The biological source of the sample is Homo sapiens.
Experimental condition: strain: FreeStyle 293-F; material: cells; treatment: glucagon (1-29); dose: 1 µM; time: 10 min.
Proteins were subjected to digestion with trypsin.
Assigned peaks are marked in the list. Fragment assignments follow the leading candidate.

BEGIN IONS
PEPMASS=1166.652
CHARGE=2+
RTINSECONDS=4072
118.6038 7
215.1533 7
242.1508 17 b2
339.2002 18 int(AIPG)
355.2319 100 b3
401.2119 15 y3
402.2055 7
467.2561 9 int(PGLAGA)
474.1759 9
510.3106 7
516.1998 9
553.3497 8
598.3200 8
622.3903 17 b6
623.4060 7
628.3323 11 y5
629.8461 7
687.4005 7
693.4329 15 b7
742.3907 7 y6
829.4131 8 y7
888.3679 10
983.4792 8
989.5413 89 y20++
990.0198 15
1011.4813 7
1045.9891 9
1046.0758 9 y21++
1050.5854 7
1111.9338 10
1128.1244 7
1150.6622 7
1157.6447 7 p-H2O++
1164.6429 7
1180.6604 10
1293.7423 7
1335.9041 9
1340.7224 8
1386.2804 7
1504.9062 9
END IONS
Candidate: [Carbamidomethyl]-IAIPGLAGAGNSVLLVSNLNPER
Estimated confidence: uncertain, 40%
Neutral mass: 2331.289 Da